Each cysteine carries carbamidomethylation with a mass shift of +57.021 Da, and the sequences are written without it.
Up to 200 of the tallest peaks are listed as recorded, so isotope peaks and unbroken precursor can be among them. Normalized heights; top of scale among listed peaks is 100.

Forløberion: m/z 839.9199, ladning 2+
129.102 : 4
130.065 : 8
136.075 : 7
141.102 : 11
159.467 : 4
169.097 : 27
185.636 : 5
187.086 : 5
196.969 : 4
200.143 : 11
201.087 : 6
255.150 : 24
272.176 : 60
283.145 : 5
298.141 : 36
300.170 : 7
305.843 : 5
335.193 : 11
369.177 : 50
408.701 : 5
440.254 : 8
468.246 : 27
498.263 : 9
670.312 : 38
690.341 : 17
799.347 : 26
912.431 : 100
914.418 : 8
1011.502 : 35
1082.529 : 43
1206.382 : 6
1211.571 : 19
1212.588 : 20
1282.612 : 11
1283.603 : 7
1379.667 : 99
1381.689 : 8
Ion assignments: 335.193 is y3 +STK, 498.263 is y4 +Y, 670.312 is y6 +GD, 799.347 is y7 +E, 912.431 is y8 +L, 1011.502 is y9 +V, 1082.529 is y10 +A, 1211.571 is y11 +E, 1282.612 is y12 +A, 1379.667 is y13 +P, 690.341 is y13++, 300.170 is b2 +WL, 129.102 is y1-H2O, 272.176 is a2, 141.102 is int. PA-CO, 169.097 is int. PA, 201.087 is int. AE, 298.141 is int. PAE, 369.177 is int. PAEA, 468.246 is int. PAEAV, 136.075 is immonium Y
Proposed sequence: WLPAEAVLEGDYSTK (confidence 0.99)
Elemental formula: C77H115N17O25; Monoisotopic mass: 1677.8250 Da; Intensity explained: 83%; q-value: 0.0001; Protein's organism: Trichoplusia ni; Precursor neutral mass: 1677.825 Da

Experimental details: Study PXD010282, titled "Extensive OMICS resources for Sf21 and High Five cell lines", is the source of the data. Species listed for the study: Spodoptera frugiperda and Trichoplusia ni. Cell pellets lysed by sonication in RapiGest, reduced/alkylated, TCA precipitated, LysC/trypsin digested, HLB desalted, offline high-pH RP fractionation into 10 pooled fractions; nanoLC-MS/MS DDA HCD on Orbitrap Fusion Lumos. The sample: strain: High Five; material: cells; extract: tryptic peptides, high pH reversed-phase prefractionated; method: MaxQuant Andromeda peak list, HCD FTMS. The proteins underwent trypsin digestion. Fragment m/z values are singly charged equivalents where a charge could be assigned, and as recorded otherwise.